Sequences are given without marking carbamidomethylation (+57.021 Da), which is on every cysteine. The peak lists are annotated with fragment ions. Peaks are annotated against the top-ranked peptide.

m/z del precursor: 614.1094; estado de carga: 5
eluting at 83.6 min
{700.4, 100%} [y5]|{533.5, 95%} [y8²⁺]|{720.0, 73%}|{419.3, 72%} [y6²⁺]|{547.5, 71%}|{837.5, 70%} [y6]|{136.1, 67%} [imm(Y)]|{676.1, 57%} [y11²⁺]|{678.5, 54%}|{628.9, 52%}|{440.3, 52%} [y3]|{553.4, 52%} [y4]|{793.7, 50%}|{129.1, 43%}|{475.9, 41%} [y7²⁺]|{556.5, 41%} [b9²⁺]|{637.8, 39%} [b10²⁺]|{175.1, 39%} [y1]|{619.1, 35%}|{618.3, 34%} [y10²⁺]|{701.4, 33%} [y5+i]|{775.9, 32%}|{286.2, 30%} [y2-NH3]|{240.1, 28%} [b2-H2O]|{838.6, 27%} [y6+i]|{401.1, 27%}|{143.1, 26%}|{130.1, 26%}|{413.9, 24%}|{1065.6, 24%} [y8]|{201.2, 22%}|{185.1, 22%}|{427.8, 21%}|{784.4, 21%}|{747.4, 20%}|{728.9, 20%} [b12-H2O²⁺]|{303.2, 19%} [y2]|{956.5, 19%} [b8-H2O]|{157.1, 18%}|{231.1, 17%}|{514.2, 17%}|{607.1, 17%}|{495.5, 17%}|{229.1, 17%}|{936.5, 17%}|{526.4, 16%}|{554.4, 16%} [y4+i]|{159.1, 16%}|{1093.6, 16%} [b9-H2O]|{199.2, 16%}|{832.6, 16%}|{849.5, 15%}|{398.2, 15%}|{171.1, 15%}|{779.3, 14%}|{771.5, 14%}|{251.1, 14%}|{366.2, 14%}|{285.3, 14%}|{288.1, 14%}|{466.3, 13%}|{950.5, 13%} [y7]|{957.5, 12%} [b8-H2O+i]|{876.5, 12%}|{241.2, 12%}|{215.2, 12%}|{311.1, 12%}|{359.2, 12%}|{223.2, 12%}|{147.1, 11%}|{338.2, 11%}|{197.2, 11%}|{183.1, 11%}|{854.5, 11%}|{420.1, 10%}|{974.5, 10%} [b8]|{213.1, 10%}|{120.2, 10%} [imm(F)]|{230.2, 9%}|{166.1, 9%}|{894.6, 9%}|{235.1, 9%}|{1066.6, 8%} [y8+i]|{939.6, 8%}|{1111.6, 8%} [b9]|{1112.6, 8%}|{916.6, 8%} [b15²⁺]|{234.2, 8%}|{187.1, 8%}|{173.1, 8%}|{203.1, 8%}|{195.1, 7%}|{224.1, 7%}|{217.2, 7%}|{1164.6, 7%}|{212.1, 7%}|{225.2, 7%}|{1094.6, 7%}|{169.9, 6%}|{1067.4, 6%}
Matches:
* EQALNRFDHYVTELDGLDIHFIHQR	confident
Elemental formula: C137H204N40O41
Calculated mass: 3065.5108 Da
Explained intensity: 46%
Cleavages seen: 13 of 24
Observed mass: 3065.511 Da
Stretches of unproven order: E1-D8, V11-L14, G16-L17

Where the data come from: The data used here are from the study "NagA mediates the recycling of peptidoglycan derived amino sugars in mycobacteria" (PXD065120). The sample was taken from Mycolicibacterium smegmatis. Experimental condition: material: whole cells; medium: Middlebrook 7H9; time: mid-exponential phase (OD600 0.8); genotype: wild type. Protease: trypsin. These spectra were measured on Orbitrap Fusion. MS2 resolution: low (0.5 m/z tolerance).